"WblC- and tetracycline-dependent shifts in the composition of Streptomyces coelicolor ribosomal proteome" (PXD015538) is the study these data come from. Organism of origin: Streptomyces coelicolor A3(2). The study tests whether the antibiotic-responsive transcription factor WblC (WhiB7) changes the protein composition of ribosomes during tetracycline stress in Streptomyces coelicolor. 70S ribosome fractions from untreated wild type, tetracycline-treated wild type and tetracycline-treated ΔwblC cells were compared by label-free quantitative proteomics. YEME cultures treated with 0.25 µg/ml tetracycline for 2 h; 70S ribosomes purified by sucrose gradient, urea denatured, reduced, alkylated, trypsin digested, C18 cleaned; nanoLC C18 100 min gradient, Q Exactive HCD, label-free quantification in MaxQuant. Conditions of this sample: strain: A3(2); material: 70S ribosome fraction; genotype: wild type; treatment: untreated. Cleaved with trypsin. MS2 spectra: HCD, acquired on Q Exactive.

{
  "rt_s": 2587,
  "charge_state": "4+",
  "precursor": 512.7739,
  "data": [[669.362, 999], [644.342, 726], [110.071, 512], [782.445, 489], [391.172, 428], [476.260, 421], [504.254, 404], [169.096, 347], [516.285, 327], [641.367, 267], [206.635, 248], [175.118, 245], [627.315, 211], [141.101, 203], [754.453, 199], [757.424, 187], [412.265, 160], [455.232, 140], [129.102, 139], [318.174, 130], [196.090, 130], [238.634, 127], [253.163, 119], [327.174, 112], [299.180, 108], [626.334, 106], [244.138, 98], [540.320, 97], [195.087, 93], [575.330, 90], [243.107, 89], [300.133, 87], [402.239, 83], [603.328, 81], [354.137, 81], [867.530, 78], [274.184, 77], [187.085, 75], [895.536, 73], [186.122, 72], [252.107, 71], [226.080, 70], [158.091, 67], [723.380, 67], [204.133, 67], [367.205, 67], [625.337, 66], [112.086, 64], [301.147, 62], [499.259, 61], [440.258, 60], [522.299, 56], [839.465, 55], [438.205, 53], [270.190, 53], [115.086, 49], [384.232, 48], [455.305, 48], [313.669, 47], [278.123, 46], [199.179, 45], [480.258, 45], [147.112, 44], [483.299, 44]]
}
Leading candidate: RSM[+15.9949]IVPAMLGHTIAVHNGK
Posterior probability: 0.99
Close rivals: none
Formula: C88H150N28O24S2 | Precursor error: -7.5 ppm | Cleavages seen: 10 of 18 | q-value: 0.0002 | Protein: Small ribosomal subunit protein uS19 (rpsS, Q9L0D6) | Position in protein: 37-55
Matched peaks: 147.112 is y1; 204.133 is y2; 318.174 is y3; 455.232 is y4; 625.337 is y6; 839.465 is y8; 723.380 is y14²⁺; 244.138 is b2; 391.172 is b3; 196.090 is b3²⁺; 504.254 is b4; 603.328 is b5; 129.102 is y1-H2O; 186.122 is y2-H2O; 301.147 is y3-NH3; 438.205 is y4-NH3; 480.258 is y9-NH3²⁺; 327.174 is b3-CH4SO; 187.085 is b3-H2O²⁺; 440.258 is b4-CH4SO; 476.260 is a4; 575.330 is a5; 300.133 is internal PAM; 110.071 is imm H; 112.086 is imm R-NH3